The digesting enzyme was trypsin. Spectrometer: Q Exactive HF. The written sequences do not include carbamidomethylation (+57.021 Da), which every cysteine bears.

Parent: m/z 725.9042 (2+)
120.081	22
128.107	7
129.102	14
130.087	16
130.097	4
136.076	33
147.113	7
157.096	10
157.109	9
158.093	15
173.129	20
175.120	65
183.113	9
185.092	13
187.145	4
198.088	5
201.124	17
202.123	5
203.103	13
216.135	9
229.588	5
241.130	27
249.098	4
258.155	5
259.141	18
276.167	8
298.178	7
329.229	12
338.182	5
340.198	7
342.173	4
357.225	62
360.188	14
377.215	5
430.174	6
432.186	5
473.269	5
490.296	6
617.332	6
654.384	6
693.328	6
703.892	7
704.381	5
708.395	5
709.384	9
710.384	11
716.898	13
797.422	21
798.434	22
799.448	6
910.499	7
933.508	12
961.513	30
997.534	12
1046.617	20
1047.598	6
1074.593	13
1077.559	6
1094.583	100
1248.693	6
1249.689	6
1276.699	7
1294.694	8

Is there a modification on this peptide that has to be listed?
None to report.

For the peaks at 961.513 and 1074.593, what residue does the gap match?
Delta = 113.080; match: leucine or isoleucine (L/I) (residue mass 113.084).

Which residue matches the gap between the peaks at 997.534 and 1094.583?
The separation is 97.049, consistent with proline (P) at residue mass 97.053.

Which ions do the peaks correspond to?
175.12  y1
276.17  y2
377.22  y3
490.30  y4
710.38  y6
797.42  y7
910.50  y8
997.53  y9
1094.58  y10
201.12  b2
357.23  b3
961.51  b9
1074.59  b10
1276.70  b12
157.11  y1-H2O
158.09  y1-NH3
258.16  y2-H2O
259.14  y2-NH3
360.19  y3-NH3
473.27  y4-NH3
1077.56  y10-NH3
617.33  y11-NH3++
183.11  b2-H2O
340.20  b3-NH3
173.13  a2
329.23  a3
1248.69  a12
716.90  parent-H2O++
157.10  internal PS-CO
185.09  internal PS
203.10  internal TT
298.18  internal PSI
136.08  immonium Y
1249.69  a12 isotope

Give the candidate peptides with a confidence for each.
#1 VTRPSISGYITTR [firm]

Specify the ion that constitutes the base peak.
mz=1094.583; ion=y10; description=the last 10 residues (PSISGYITTR), charge 1+

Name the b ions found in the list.
b2, b3, b9, b10 and b12.

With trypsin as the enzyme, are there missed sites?
No site was missed.